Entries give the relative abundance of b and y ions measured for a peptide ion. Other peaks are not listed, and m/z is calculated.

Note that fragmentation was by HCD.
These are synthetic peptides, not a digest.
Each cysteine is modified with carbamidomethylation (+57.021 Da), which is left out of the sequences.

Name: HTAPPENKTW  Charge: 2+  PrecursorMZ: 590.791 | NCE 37
205.097[0.24] <y(1)+>
239.114[1.00] <b(2)+>
306.145[0.30] <y(2)+>
310.151[0.23] <b(3)+>
407.204[0.11] <b(4)+>
436.219[0.08] <y(7)++>
488.746[0.07] <b(9)++>
548.283[0.09] <y(4)+>
633.299[0.18] <b(6)+>
677.325[0.02] <y(5)+>
747.342[0.14] <b(7)+>
774.378[0.15] <y(6)+>
871.431[0.79] <y(7)+>
875.437[0.06] <b(8)+>
942.468[0.11] <y(8)+>
1043.516[0.04] <y(9)+>

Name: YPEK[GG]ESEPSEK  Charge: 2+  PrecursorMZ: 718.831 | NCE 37
147.113[0.23] <y(1)+>
261.123[0.14] <b(2)+>
276.155[0.14] <y(2)+>
363.187[0.17] <y(3)+>
390.166[0.05] <b(3)+>
460.240[1.00] <y(4)+>
524.251[0.05] <y(8)++>
588.773[0.02] <y(9)++>
589.283[0.08] <y(5)+>
632.304[0.07] <b(4)+>
637.299[0.59] <y(10)++>
676.315[0.25] <y(6)+>
761.346[0.05] <b(5)+>
805.357[0.28] <y(7)+>
848.378[0.03] <b(6)+>
977.421[0.11] <b(7)+>
1047.495[0.22] <y(8)+>
1161.506[0.01] <b(9)+>
1176.538[0.19] <y(9)+>
1273.591[0.07] <y(10)+>

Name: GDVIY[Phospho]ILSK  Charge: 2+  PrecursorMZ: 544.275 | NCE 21
147.113[0.05] <y(1)+>
173.056[0.06] <b(2)+>
234.145[0.21] <y(2)+>
272.124[0.61] <b(3)+>
347.229[0.04] <y(3)+>
385.208[0.18] <b(4)+>
408.717[0.14] <y(6)++>
458.251[0.82] <y(7)++>
460.313[0.08] <y(4)+>
515.765[0.03] <y(8)++>
628.238[0.06] <b(5)+>
703.343[1.00] <y(5)+>
741.322[0.07] <b(6)+>
816.427[1.00] <y(6)+>
854.406[0.11] <b(7)+>
915.495[0.11] <y(7)+>
941.438[0.03] <b(8)+>

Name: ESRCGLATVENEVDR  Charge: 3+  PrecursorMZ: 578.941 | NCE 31
175.119[0.18] <y(1)+>
290.146[0.11] <y(2)+>
352.163[0.03] <b(6)++>
373.183[0.02] <b(3)+>
387.682[0.03] <b(7)++>
389.214[0.21] <y(3)+>
430.709[0.02] <y(7)++>
438.206[0.10] <b(8)++>
487.740[0.02] <b(9)++>
518.257[0.17] <y(4)+>
590.235[0.06] <b(5)+>
632.300[0.66] <y(5)+>
703.319[0.24] <b(6)+>
759.870[0.01] <y(13)++>
761.342[1.00] <y(6)+>
774.356[0.33] <b(7)+>
803.386[0.02] <y(14)++>
860.411[0.30] <y(7)+>
875.404[0.32] <b(8)+>
961.458[0.20] <y(8)+>
974.472[0.10] <b(9)+>
1032.496[0.06] <y(9)+>
1103.515[0.04] <b(10)+>

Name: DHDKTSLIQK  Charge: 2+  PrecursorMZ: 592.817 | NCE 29
147.113[0.34] <y(1)+>
253.093[0.98] <b(2)+>
275.171[0.36] <y(2)+>
368.120[0.34] <b(3)+>
388.255[0.14] <y(3)+>
455.735[0.02] <b(8)++>
496.215[0.11] <b(4)+>
501.340[0.02] <y(4)+>
519.764[0.17] <b(9)++>
535.304[1.00] <y(9)++>
588.372[0.14] <y(5)+>
597.263[0.04] <b(5)+>
684.295[0.03] <b(6)+>
689.419[0.32] <y(6)+>
797.379[0.22] <b(7)+>
817.514[0.35] <y(7)+>
910.463[0.48] <b(8)+>
932.541[0.59] <y(8)+>
1038.521[0.18] <b(9)+>

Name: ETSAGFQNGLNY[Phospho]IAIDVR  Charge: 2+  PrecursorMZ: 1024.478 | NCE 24
175.119[0.17] <y(1)+>
274.187[0.51] <y(2)+>
389.214[1.00] <y(3)+>
502.298[0.14] <y(4)+>
573.336[0.83] <y(5)+>
593.257[0.10] <b(6)+>
686.420[0.25] <y(6)+>
721.315[0.09] <b(7)+>
801.887[0.11] <y(13)++>
830.398[0.24] <y(14)++>
865.917[0.15] <y(15)++>
909.433[0.38] <y(16)++>
1043.492[0.42] <y(8)+>
1213.598[0.57] <y(10)+>
1327.641[0.31] <y(11)+>
1659.789[0.11] <y(14)+>

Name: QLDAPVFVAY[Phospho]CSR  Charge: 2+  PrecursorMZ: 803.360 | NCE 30
175.119[0.10] <y(1)+>
242.150[0.07] <b(2)+>
428.214[0.07] <b(4)+>
589.757[0.11] <y(9)++>
736.248[0.28] <y(5)+>
835.317[0.27] <y(6)+>
982.385[0.55] <y(7)+>
1178.506[1.00] <y(9)+>
1249.544[0.10] <y(10)+>
1364.570[0.24] <y(11)+>

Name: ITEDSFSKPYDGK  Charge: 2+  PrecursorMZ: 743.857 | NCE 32
147.113[0.07] <y(1)+>
204.134[0.42] <y(2)+>
215.139[0.30] <b(2)+>
319.161[0.15] <y(3)+>
459.209[0.07] <b(4)+>
471.240[0.04] <y(8)++>
482.225[0.08] <y(4)+>
514.756[0.10] <y(9)++>
546.241[0.04] <b(5)+>
572.269[0.14] <y(10)++>
579.277[1.00] <y(5)+>
636.791[0.21] <y(11)++>
687.315[0.49] <y(12)++>
707.372[0.17] <y(6)+>
794.404[0.32] <y(7)+>
941.473[0.19] <y(8)+>
1028.505[0.26] <y(9)+>
1143.532[0.29] <y(10)+>
1272.574[0.28] <y(11)+>
1283.579[0.06] <b(11)+>
1373.622[0.15] <y(12)+>

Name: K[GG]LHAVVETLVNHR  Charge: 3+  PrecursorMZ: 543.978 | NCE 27
175.119[0.10] <y(1)+>
213.614[0.03] <y(3)++>
263.148[0.10] <y(4)++>
282.666[0.04] <b(4)++>
312.178[0.06] <y(2)+>
319.690[0.13] <y(5)++>
332.200[0.12] <b(5)++>
356.229[0.11] <b(2)+>
370.214[0.22] <y(6)++>
381.735[0.13] <b(6)++>
426.221[0.51] <y(3)+>
434.735[0.07] <y(7)++>
446.256[0.18] <b(7)++>
484.270[0.06] <y(8)++>
493.288[0.05] <b(3)+>
496.780[0.27] <b(8)++>
525.289[1.00] <y(4)+>
553.322[0.11] <b(9)++>
564.325[0.12] <b(4)+>
569.322[0.05] <y(10)++>
602.856[0.02] <b(10)++>
637.852[0.26] <y(11)++>
638.373[0.50] <y(5)+>
663.394[0.31] <b(5)+>
694.394[0.04] <y(12)++>
728.407[0.02] <b(12)++>
739.421[0.45] <y(6)+>
762.462[0.21] <b(6)+>
868.464[0.20] <y(7)+>
891.505[0.20] <b(7)+>
967.532[0.05] <y(8)+>
992.552[0.23] <b(8)+>
1066.600[0.03] <y(9)+>
1105.636[0.08] <b(9)+>

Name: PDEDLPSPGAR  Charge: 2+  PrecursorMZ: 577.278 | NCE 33
175.119[0.07] <y(1)+>
213.087[0.26] <b(2)+>
342.130[0.14] <b(3)+>
400.230[0.09] <y(4)+>
457.157[0.39] <b(4)+>
487.262[0.07] <y(5)+>
570.241[0.08] <b(5)+>
584.315[1.00] <y(6)+>
697.399[0.24] <y(7)+>
812.426[0.11] <y(8)+>
941.469[0.15] <y(9)+>
1056.496[0.20] <y(10)+>

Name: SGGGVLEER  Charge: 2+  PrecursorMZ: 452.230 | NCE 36
145.061[0.33] <b(2)+>
175.119[0.31] <y(1)+>
202.082[0.12] <b(3)+>
259.104[0.24] <b(4)+>
273.648[0.02] <y(4)++>
304.162[0.53] <y(2)+>
358.172[0.04] <b(5)+>
433.204[0.34] <y(3)+>
546.288[1.00] <y(4)+>
645.357[0.15] <y(5)+>
702.378[0.19] <y(6)+>
759.400[0.34] <y(7)+>
816.421[0.16] <y(8)+>

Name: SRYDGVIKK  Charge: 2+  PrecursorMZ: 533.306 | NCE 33
147.113[0.43] <y(1)+>
244.140[0.03] <b(2)+>
275.208[0.37] <y(2)+>
388.292[0.07] <y(3)+>
407.204[0.02] <b(3)+>
460.253[0.01] <b(8)++>
522.231[0.37] <b(4)+>
544.382[0.08] <y(5)+>
579.252[0.18] <b(5)+>
659.409[0.01] <y(6)+>
678.321[0.92] <b(6)+>
791.405[1.00] <b(7)+>
822.472[0.04] <y(7)+>
919.500[0.62] <b(8)+>